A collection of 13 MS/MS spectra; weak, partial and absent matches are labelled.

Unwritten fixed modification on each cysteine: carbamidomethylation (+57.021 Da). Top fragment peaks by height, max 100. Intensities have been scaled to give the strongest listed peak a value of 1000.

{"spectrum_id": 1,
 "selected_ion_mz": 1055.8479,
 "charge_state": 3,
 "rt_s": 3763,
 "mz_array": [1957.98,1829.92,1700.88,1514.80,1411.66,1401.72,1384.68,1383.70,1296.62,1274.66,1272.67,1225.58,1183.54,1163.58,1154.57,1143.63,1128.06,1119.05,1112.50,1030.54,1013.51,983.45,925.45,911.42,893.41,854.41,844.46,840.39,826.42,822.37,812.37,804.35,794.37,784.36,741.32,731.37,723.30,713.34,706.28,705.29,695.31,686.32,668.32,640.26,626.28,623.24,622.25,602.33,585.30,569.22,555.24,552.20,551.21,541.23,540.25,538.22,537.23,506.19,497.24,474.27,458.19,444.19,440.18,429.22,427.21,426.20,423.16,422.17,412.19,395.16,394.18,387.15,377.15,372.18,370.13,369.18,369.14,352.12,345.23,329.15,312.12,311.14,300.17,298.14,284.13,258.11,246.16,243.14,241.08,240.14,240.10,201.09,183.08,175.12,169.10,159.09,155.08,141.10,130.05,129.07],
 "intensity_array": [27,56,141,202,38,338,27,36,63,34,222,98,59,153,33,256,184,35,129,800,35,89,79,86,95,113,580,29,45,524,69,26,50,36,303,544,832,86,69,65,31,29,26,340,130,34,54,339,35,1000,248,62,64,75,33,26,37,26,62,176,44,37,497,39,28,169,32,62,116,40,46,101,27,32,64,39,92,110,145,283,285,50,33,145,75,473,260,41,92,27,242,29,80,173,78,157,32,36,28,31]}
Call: [Gln->pyro-Glu]-QAEQEATVAPAEQEWLEELWLEQEVAR (almost certain, 99%)
Modified residues: cyclisation to pyroglutamate on the N-terminus; Molecular formula: C140H209N35O49; Theoretical neutral mass: 3164.4938 Da; Cleavages seen: 23 of 26; From protein: Putative ciliary rootlet coiled-coil protein-like 1 protein (CROCCP2, Q86T23)
Ion assignments: 175.12 [y1 +R], 246.16 [y2 +A], 345.23 [y3 +V], 474.27 [y4 +E], 602.33 [y5 +Q], 731.37 [y6 +E], 844.46 [y7 +L], 1030.54 [y8 +W], 1143.63 [y9 +L], 1272.67 [y10 +E], 1401.72 [y11 +E], 1514.80 [y12 +L], 1700.88 [y13 +W], 1829.92 [y14 +E], 1957.98 [y15 +Q], 1128.06 [y18(2+) +PAE], 1163.58 [y19(2+) +A], 183.08 [b2 +[Gln->pyro-Glu]-QA], 312.12 [b3 +E], 440.18 [b4 +Q], 569.22 [b5 +E], 640.26 [b6 +A], 741.32 [b7 +T], 840.39 [b8 +V], 911.42 [b9 +A], 585.30 [y5-17], 1013.51 [y8-17], 1383.70 [y11-18], 1384.68 [y11-17], 1119.05 [y18-18(2+)], 1154.57 [y19-18(2+)], 422.17 [b4-18], 423.16 [b4-17], 551.21 [b5-18], 552.20 [b5-17], 622.25 [b6-18], 623.24 [b6-17], 723.30 [b7-18], 822.37 [b8-18], 893.41 [b9-18], 155.08 [a2], 284.13 [a3], 412.19 [a4], 541.23 [a5], 141.10 [int. AP-28], 169.10 [int. AP], 201.09 [int. AE], 240.10 [int. EQ-18], 240.14 [int. APA], 243.14 [int. LE], 258.11 [int. EQ], 298.14 [int. PAE], 300.17 [int. WL], 311.14 [int. AEQ-18], 329.15 [int. AEQ], 369.14 [int. EQE-18], 369.18 [int. APAE], 372.18 [int. LEE], 387.15 [int. EQE], 426.20 [int. PAEQ], 429.22 [int. EWL], 444.19 [int. QEW], 458.19 [int. AEQE], 555.24 [int. PAEQE], 159.09 [W immonium]

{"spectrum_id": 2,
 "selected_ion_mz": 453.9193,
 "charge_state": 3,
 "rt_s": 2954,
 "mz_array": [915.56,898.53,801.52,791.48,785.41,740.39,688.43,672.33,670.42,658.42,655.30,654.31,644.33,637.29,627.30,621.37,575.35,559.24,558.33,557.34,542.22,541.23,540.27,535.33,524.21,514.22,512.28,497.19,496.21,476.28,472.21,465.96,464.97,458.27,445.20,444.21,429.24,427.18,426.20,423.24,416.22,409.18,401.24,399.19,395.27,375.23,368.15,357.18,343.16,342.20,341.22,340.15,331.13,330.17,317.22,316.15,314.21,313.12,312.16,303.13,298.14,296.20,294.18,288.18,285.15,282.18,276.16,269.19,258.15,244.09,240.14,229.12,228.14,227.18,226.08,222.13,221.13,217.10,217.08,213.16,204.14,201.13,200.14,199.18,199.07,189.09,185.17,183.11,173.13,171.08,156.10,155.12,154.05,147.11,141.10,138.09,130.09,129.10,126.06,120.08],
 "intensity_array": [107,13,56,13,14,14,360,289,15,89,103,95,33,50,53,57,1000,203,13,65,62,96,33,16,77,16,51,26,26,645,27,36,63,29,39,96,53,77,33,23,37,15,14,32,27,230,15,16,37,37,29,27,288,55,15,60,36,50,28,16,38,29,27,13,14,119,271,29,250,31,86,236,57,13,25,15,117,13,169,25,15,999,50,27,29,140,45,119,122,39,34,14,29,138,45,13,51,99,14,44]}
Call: DLSENLLVTVEK (almost certain, 99%)
Modified residues: none; Molecular formula: C59H102N14O22; Theoretical neutral mass: 1358.7293 Da; Cleavages seen: 10 of 11; From protein: Tetratricopeptide repeat protein 39B (TTC39B, Q5VTQ0)
Ion assignments: 147.11 [y1 +K], 276.16 [y2 +E], 375.23 [y3 +V], 476.28 [y4 +T], 575.35 [y5 +V], 288.18 [y5(2+)], 688.43 [y6 +L], 801.52 [y7 +L], 915.56 [y8 +N], 229.12 [b2 +DL], 316.15 [b3 +S], 559.24 [b5 +EN], 672.33 [b6 +L], 785.41 [b7 +L], 129.10 [y1-18], 130.09 [y1-17], 258.15 [y2-18], 458.27 [y4-18], 670.42 [y6-18], 898.53 [y8-17], 298.14 [b3-18], 427.18 [b4-18], 541.23 [b5-18], 654.31 [b6-18], 655.30 [b6-17], 201.13 [a2], 644.33 [a6], 185.17 [int. LV-28], 189.09 [int. SE-28], 199.07 [int. SE-18], 199.18 [int. LL-28], 200.14 [int. NL-28], 213.16 [int. LV], 217.08 [int. SE], 226.08 [int. EN-18], 227.18 [int. LL], 228.14 [int. NL], 244.09 [int. EN], 296.20 [int. LVT-18], 312.16 [int. LSE-18], 313.12 [int. SEN-18], 314.21 [int. LVT], 330.17 [int. LSE], 331.13 [int. SEN], 341.22 [int. NLL], 357.18 [int. ENL], 429.24 [int. VTVE], 444.21 [int. LSEN]

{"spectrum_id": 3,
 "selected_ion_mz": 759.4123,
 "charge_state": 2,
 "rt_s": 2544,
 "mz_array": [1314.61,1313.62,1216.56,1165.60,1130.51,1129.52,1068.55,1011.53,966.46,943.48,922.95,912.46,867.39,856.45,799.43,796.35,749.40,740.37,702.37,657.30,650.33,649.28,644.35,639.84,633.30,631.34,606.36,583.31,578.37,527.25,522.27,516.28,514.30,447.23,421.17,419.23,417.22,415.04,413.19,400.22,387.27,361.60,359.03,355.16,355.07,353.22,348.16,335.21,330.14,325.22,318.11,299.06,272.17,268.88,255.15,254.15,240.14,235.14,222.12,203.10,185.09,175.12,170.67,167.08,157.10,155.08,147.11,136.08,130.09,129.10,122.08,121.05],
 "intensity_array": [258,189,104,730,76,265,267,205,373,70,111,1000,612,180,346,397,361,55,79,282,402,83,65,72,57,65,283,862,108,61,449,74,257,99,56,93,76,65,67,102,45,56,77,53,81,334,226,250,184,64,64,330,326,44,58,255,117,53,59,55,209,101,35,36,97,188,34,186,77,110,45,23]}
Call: [Gln->pyro-Glu]-QKLPGVYVQPSYR (almost certain, 99%)
Modified residues: cyclisation to pyroglutamate on the N-terminus; Molecular formula: C71H108N18O19; Theoretical neutral mass: 1516.8038 Da; Cleavages seen: 9 of 12; From protein: AKT-interacting protein (AKTIP, Q9H8T0)
Ion assignments: 175.12 [y1 +R], 522.27 [y4 +PSY], 650.33 [y5 +Q], 749.40 [y6 +V], 912.46 [y7 +Y], 1011.53 [y8 +V], 1068.55 [y9 +G], 1165.60 [y10 +P], 583.31 [y10(2+)], 639.84 [y11(2+) +L], 240.14 [b2 +[Gln->pyro-Glu]-QK], 353.22 [b3 +L], 606.36 [b6 +PGV], 633.30 [y5-17], 631.34 [y11-17(2+)], 222.12 [b2-18], 335.21 [b3-18], 325.22 [a3], 578.37 [a6], 129.10 [int. GV-28], 155.08 [int. PG], 157.10 [int. GV], 167.08 [int. PS-18], 185.09 [int. PS], 254.15 [int. PGV], 330.14 [int. PSY-18], 348.16 [int. PSY], 417.22 [int. PGVY], 419.23 [int. GVYV], 516.28 [int. PGVYV], 136.08 [Y immonium]

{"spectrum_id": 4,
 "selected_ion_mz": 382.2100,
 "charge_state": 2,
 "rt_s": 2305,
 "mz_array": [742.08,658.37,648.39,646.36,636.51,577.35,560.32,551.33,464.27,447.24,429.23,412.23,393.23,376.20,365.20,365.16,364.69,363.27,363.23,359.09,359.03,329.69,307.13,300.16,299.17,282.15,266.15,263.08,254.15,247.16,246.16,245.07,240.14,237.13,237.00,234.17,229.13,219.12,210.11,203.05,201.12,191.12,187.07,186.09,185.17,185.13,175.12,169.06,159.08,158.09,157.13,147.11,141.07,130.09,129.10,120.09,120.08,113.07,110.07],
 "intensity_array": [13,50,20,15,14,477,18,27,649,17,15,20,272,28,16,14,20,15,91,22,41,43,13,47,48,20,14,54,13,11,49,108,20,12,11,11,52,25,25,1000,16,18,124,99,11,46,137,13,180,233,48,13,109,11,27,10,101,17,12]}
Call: N[Deamidated]ALAFAR (almost certain, 99%)
Modified residues: deamidation on N1; Molecular formula: C34H54N10O10; Theoretical neutral mass: 762.4024 Da; Cleavages seen: 6 of 6; From protein: T-lymphocyte surface antigen Ly-9 (LY9, Q9HBG7)
Ion assignments: 175.12 [y1 +R], 246.16 [y2 +A], 393.23 [y3 +F], 464.27 [y4 +A], 577.35 [y5 +L], 648.39 [y6 +A], 187.07 [b2 +N[Deamidated]A], 300.16 [b3 +L], 158.09 [y1-17], 229.13 [y2-17], 376.20 [y3-17], 447.24 [y4-17], 560.32 [y5-17], 169.06 [b2-18], 282.15 [b3-18], 159.08 [a2], 157.13 [int. AL-28], 185.13 [int. AL], 191.12 [int. AF-28], 219.12 [int. AF], 120.08 [F immonium]

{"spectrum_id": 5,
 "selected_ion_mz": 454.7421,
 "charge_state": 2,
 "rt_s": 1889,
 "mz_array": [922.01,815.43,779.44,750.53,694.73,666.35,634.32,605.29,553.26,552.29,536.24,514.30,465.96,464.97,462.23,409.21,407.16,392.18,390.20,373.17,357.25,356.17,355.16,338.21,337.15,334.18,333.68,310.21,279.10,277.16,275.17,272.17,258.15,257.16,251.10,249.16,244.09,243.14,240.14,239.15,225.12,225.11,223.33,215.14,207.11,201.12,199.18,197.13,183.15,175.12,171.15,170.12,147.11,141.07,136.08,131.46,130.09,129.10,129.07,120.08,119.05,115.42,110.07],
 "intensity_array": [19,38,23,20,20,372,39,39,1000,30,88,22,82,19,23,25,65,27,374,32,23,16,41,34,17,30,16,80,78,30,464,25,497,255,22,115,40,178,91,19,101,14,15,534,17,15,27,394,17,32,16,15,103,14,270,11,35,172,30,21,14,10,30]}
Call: ELIYN[Deamidated]QK (almost certain, 99%)
Modified residues: deamidation on N5; Molecular formula: C41H65N9O14; Theoretical neutral mass: 907.4651 Da; Cleavages seen: 6 of 6
Ion assignments: 147.11 [y1 +K], 275.17 [y2 +Q], 390.20 [y3 +N[Deamidated]], 553.26 [y4 +Y], 666.35 [y5 +I], 333.68 [y5(2+)], 779.44 [y6 +L], 243.14 [b2 +EL], 129.10 [y1-18], 130.09 [y1-17], 257.16 [y2-18], 258.15 [y2-17], 373.17 [y3-17], 536.24 [y4-17], 225.12 [b2-18], 338.21 [b3-18], 215.14 [a2], 244.09 [int. N[Deamidated]Q], 249.16 [int. IY-28], 251.10 [int. YN[Deamidated]-28], 277.16 [int. IY], 279.10 [int. YN[Deamidated]], 392.18 [int. IYN[Deamidated]], 407.16 [int. YN[Deamidated]Q], 136.08 [Y immonium]

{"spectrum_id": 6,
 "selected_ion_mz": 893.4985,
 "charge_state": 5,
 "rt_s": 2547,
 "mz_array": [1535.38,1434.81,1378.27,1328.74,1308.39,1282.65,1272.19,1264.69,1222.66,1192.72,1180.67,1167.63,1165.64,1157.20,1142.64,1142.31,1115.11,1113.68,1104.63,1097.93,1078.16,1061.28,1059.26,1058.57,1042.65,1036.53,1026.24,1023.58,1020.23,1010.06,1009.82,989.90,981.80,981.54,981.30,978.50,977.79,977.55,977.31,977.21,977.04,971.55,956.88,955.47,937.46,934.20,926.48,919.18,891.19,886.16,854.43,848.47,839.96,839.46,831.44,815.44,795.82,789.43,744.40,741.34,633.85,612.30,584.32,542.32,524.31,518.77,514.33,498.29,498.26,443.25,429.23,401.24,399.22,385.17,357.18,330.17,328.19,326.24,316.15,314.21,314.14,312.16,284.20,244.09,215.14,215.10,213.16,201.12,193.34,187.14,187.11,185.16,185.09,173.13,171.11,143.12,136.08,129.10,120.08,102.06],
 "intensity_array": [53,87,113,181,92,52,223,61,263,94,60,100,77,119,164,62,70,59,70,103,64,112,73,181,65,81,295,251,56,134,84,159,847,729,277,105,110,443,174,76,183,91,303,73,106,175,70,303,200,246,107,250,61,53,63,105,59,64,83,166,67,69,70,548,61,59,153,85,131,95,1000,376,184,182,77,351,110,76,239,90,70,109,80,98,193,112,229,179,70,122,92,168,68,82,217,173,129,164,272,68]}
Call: ITDVIPSEAINELTVLVLVNTIYFKGLWKSKFSPENTRK (almost certain, 99%)
Modified residues: none; Molecular formula: C207H332N50O59; Theoretical neutral mass: 4462.4516 Da; Cleavages seen: 22 of 38; From protein: Antithrombin-III (SERPINC1, P01008)
Ion assignments: 744.40 [y6], 831.44 [y7 +S], 978.50 [y8 +F], 839.46 [y14(2+)], 977.04 [y16(2+) +FK], 1058.57 [y17(2+) +Y], 1115.11 [y18(2+) +I], 1165.64 [y19(2+) +T], 1222.66 [y20(2+) +N], 815.44 [y20(3+)], 1272.19 [y21(2+) +V], 848.47 [y21(3+)], 1328.74 [y22(2+) +L], 886.16 [y22(3+)], 1378.27 [y23(2+) +V], 919.18 [y23(3+)], 1434.81 [y24(2+) +L], 956.88 [y24(3+)], 989.90 [y25(3+) +V], 1023.58 [y26(3+) +T], 1061.28 [y27(3+) +L], 1142.31 [y29(3+) +NE], 215.14 [b2 +IT], 330.17 [b3 +D], 429.23 [b4 +V], 542.32 [b5 +I], 926.48 [b9], 1282.65 [b12 +INE], 129.10 [y1-18], 312.16 [b3-18], 524.31 [b5-18], 187.14 [a2], 401.24 [a4], 514.33 [a5], 143.12 [int. GL-28], 171.11 [int. GL], 173.13 [int. TV-28], 185.09 [int. PS], 185.16 [int. VI-28], 187.11 [int. DV-28], 201.12 [int. TV], 213.16 [int. VI], 215.10 [int. DV], 244.09 [int. NE], 314.14 [int. PSE], 314.21 [int. LTV], 316.15 [int. TDV], 326.24 [int. LVL], 328.19 [int. DVI], 357.18 [int. INE], 385.17 [int. PSEA], 443.25 [int. ELTV], 498.26 [int. PSEAI], 612.30 [int. PSEAIN], 102.06 [E immonium], 120.08 [F immonium], 136.08 [Y immonium], 839.96 [y14(2+)+i], 1142.64 [y29(3+)+i]

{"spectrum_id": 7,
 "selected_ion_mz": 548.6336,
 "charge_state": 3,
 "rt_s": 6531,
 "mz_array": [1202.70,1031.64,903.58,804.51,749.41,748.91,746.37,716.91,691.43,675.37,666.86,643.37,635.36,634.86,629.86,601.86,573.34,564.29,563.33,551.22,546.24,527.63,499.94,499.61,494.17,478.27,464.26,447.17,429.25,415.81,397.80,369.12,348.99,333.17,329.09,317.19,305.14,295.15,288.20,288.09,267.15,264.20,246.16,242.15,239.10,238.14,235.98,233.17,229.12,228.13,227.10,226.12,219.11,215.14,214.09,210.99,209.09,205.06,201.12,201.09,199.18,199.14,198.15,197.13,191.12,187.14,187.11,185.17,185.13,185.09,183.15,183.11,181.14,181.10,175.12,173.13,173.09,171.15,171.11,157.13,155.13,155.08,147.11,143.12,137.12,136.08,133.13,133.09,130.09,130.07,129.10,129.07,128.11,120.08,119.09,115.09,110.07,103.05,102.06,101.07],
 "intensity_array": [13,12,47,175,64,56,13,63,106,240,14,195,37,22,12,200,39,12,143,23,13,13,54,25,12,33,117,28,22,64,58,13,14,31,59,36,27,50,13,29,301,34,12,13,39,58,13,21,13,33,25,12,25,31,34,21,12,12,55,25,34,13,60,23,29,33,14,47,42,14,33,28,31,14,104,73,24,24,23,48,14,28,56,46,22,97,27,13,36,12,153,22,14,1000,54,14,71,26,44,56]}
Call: FFM[Oxidation]GNQVLKVFAAR (almost certain, 99%)
Modified residues: oxidation on M3; Molecular formula: C77H118N20O18S; Theoretical neutral mass: 1642.8654 Da; Cleavages seen: 13 of 13; From protein: X-ray repair cross-complementing protein 5 (XRCC5, P13010)
Ion assignments: 175.12 [y1 +R], 246.16 [y2 +A], 317.19 [y3 +A], 464.26 [y4 +F], 563.33 [y5 +V], 691.43 [y6 +K], 804.51 [y7 +L], 903.58 [y8 +V], 1031.64 [y9 +Q], 573.34 [y10(2+) +N], 1202.70 [y11 +G], 601.86 [y11(2+)], 675.37 [y12(2+) +M[Oxidation]], 748.91 [y13(2+) +F], 499.61 [y13(3+)], 295.15 [b2 +FF], 643.37 [y12-64(2+)], 666.86 [y12-17(2+)], 716.91 [y13-64(2+)], 267.15 [a2], 191.12 [int. FA-28], 205.06 [int. M[Oxidation]G], 219.11 [int. FA], 228.13 [int. QV], 447.17 [int. M[Oxidation]GNQ], 101.07 [Q immonium], 120.08 [F immonium], 749.41 [y13(2+)+i]

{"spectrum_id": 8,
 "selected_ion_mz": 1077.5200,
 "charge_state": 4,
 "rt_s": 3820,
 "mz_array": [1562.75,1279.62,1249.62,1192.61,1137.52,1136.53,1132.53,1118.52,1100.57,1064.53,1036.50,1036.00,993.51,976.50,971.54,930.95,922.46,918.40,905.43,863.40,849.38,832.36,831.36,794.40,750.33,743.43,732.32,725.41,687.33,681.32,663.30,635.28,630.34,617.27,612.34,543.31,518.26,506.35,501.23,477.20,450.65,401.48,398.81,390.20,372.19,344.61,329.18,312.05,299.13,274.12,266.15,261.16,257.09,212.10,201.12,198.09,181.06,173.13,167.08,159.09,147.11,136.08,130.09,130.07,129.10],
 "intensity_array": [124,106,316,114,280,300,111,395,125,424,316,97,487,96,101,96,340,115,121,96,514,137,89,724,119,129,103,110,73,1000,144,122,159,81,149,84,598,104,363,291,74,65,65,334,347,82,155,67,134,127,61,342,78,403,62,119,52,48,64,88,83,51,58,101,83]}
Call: WSPTYDVSSILTSIQSLLDEPNPNSPAN[Deamidated]SQAAQLYQENK (more likely than not, 75%) or WSPTYDVSSILTSIQSLLDEPNPN[Deamidated]SPANSQAAQLYQENK (less likely, 5%) or WSPTYDVSSILTSIQ[Deamidated]SLLDEPNPNSPANSQAAQLYQENK (less likely, 5%)
Ion assignments (first sequence): 147.11 [y1 +K], 261.16 [y2 +N], 390.20 [y3 +E], 518.26 [y4 +Q], 681.32 [y5 +Y], 794.40 [y6 +L], 922.46 [y7 +Q], 993.51 [y8 +A], 1064.53 [y9 +A], 1192.61 [y10 +Q], 1279.62 [y11 +S], 1562.75 [y14 +PAN[Deamidated]], 930.95 [y17(2+) +PNS], 1036.50 [y19(2+) +PN], 274.12 [b2 +WS], 635.28 [b5 +PTY], 849.38 [b7 +DV], 1136.53 [b10 +SSI], 1249.62 [b11 +L], 129.10 [y1-18], 130.09 [y1-17], 372.19 [y3-18], 501.23 [y4-17], 663.30 [y5-18], 905.43 [y7-17], 617.27 [b5-18], 831.36 [b7-18], 918.40 [b8-18], 1118.52 [b10-18], 173.13 [int. SI-28], 201.12 [int. SI], 212.10 [int. PN], 299.13 [int. PNS], 329.18 [int. SIQ], 477.20 [int. PTYD], 136.08 [Y immonium], 159.09 [W immonium]

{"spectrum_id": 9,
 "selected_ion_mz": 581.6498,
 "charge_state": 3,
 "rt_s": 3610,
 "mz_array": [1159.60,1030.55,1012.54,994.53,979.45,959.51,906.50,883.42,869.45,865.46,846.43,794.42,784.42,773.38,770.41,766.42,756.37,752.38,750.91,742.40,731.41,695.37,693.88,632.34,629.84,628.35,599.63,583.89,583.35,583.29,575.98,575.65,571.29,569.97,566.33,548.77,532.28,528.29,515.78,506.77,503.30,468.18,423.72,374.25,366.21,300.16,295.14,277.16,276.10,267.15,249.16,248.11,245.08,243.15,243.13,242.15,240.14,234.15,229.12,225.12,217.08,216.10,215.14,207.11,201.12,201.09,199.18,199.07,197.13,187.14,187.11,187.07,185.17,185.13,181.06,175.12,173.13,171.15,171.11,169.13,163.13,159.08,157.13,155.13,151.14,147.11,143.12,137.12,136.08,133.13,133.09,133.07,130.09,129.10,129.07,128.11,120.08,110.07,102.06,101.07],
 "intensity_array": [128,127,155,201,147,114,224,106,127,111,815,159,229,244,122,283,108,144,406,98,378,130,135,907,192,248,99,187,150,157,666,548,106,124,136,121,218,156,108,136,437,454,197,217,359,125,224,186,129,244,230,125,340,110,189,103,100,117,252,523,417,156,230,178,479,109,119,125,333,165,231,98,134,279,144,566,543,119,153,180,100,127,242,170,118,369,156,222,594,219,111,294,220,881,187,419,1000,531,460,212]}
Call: [Acetyl]-LSNKVEAIDVEEAKR (almost certain, 99%)
Modified residues: acetylation on the N-terminus; Molecular formula: C74H127N21O27; Theoretical neutral mass: 1741.9210 Da; Cleavages seen: 13 of 14; From protein: DNA replication licensing factor MCM4 (MCM4, P33991)
Ion assignments: 175.12 [y1 +R], 374.25 [y3 +AK], 503.30 [y4 +E], 632.34 [y5 +E], 731.41 [y6 +V], 366.21 [y6(2+)], 846.43 [y7 +D], 423.72 [y7(2+)], 959.51 [y8 +I], 1030.55 [y9 +A], 515.78 [y9(2+)], 1159.60 [y10 +E], 629.84 [y11(2+) +V], 693.88 [y12(2+) +K], 750.91 [y13(2+) +N], 794.42 [y14(2+) +S], 243.13 [b2 +[Acetyl]-LS], 784.42 [b7], 1012.54 [b9 +ID], 506.77 [b9(2+)], 243.15 [y4-18(2+)], 571.29 [y10-18(2+)], 742.40 [y13-17(2+)], 225.12 [b2-18], 566.33 [b5-18], 695.37 [b6-18], 766.42 [b7-18], 994.53 [b9-18], 128.11 [a1], 215.14 [a2], 575.65 [precursor-18(3+)], 575.98 [precursor-17(3+)], 300.16 [int. VEA], 102.06 [E immonium]

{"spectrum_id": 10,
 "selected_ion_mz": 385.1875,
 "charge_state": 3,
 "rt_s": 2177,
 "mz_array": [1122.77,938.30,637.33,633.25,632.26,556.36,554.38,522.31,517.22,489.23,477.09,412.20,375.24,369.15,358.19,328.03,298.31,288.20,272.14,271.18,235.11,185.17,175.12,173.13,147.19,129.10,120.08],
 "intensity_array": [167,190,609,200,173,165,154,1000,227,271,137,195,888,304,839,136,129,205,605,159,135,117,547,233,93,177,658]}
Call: RN[Deamidated]NMDFSIR (highly likely, 95%)
Modified residues: deamidation on N2; Molecular formula: C47H76N16O16S; Theoretical neutral mass: 1152.5346 Da; Cleavages seen: 6 of 8
Ion assignments: 175.12 [y1 +R], 288.20 [y2 +I], 375.24 [y3 +S], 522.31 [y4 +F], 637.33 [y5 +D], 272.14 [b2 +RN[Deamidated]], 517.22 [b4 +NM], 632.26 [b5 +D], 271.18 [y2-17], 369.15 [b3-17], 358.19 [a3], 235.11 [int. FS], 120.08 [F immonium]

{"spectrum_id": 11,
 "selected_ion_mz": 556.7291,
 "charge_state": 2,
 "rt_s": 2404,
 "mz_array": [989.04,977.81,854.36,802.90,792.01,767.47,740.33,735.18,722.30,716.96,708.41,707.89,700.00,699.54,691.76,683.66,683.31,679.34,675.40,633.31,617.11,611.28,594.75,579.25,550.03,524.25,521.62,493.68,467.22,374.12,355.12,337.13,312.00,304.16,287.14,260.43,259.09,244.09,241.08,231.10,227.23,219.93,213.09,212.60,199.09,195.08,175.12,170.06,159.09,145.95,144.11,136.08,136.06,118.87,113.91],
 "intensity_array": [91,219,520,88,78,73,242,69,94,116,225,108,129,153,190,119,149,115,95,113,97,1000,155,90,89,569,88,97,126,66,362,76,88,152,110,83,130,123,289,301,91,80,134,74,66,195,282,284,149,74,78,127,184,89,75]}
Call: Q[Deamidated]ENESGYER (almost certain, 99%)
Modified residues: deamidation on Q1; Molecular formula: C44H65N13O21; Theoretical neutral mass: 1111.4418 Da; Cleavages seen: 7 of 8; From protein: Heterogeneous nuclear ribonucleoprotein U-like protein 1 (HNRNPUL1, Q9BUJ2)
Ion assignments: 175.12 [y1 +R], 304.16 [y2 +E], 467.22 [y3 +Y], 524.25 [y4 +G], 611.28 [y5 +S], 740.33 [y6 +E], 854.36 [y7 +N], 259.09 [b2 +Q[Deamidated]E], 287.14 [y2-17], 722.30 [y6-18], 241.08 [b2-18], 355.12 [b3-18], 231.10 [a2], 244.09 [int. EN], 136.08 [Y immonium]

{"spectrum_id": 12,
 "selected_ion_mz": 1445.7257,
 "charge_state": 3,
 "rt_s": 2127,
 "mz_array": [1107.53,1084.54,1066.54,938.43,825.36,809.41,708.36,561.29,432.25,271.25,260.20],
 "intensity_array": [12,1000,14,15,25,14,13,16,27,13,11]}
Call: QLSLPETGELDSATLKAMRTPRCGVPDLGRFQTFEGDLK picked at isotope +1 (less likely, 35%) or QLSLPETGELDSATLKAMRTPRCGVPDLGRFQ[Deamidated]TFEGDLK (less likely, 10%) or Q[Deamidated]LSLPETGELDSATLKAMRTPRCGVPDLGRFQTFEGDLK (less likely, 10%) or anything else (about even, 45%)
Ion assignments (first sequence): 260.20 [y2 +LK], 432.25 [y4 +GD], 561.29 [y5 +E], 708.36 [y6 +F], 809.41 [y7 +T], 1084.54 [y9 +FQ], 1066.54 [y9-18]

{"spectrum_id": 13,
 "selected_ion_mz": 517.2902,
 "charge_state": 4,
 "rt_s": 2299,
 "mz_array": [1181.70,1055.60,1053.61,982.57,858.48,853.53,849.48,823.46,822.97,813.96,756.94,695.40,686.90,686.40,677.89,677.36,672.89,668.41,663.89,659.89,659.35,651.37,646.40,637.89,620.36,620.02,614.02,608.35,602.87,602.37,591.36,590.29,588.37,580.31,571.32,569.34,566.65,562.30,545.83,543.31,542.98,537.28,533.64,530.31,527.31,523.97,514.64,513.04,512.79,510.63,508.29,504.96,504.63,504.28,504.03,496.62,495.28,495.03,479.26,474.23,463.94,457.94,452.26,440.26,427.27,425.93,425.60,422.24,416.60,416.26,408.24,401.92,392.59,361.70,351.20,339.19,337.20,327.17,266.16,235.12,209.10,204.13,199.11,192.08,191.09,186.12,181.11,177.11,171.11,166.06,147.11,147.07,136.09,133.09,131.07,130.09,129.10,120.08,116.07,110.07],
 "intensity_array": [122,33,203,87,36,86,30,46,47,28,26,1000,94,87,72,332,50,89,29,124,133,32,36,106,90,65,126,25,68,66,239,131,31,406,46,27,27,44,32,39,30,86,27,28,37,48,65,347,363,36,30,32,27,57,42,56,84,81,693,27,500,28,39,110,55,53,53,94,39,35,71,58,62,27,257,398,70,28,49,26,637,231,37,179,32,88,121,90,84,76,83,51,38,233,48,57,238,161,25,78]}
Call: AHKAEGKVRLLADPTGAFGK (highly likely, 90%)
Modified residues: none; Molecular formula: C92H152N28O26; Theoretical neutral mass: 2065.1433 Da; Cleavages seen: 15 of 19; From protein: Peroxiredoxin-5, mitochondrial (PRDX5, P30044)
Ion assignments: 147.11 [y1 +K], 204.13 [y2 +G], 351.20 [y3 +F], 422.24 [y4 +A], 479.26 [y5 +G], 580.31 [y6 +T], 677.36 [y7 +P], 339.19 [y7(2+)], 672.89 [y13(2+)], 510.63 [y15(3+) +GK], 620.02 [y18(3+) +KAE], 209.10 [b2 +AH], 337.20 [b3 +K], 408.24 [b4 +A], 537.28 [b5 +E], 361.70 [b7(2+) +GK], 545.83 [b10(2+) +VRL], 602.37 [b11(2+) +L], 401.92 [b11(3+)], 637.89 [b12(2+) +A], 425.60 [b12(3+)], 695.40 [b13(2+) +D], 463.94 [b13(3+)], 822.97 [b16(2+) +PTG], 858.48 [b17(2+) +A], 129.10 [y1-18], 130.09 [y1-17], 186.12 [y2-18], 562.30 [y6-18], 659.35 [y7-18], 756.94 [y15-17(2+)], 191.09 [b2-18], 686.40 [b13-18(2+)], 813.96 [b16-18(2+)], 849.48 [b17-18(2+)], 181.11 [a2], 512.79 [precursor-18(4+)], 513.04 [precursor-17(4+)], 171.11 [int. PT-28], 199.11 [int. PT], 266.16 [int. HK], 327.17 [int. PTGA], 474.23 [int. PTGAF], 110.07 [H immonium], 120.08 [F immonium], 425.93 [b12(3+)+i], 602.87 [b11(2+)+i], 620.36 [y18(3+)+i], 686.90 [b13-18(2+)+i]

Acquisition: The biological source of the sample is Homo sapiens. Proteolysis was carried out with trypsin. Ion dissociation was performed by HCD.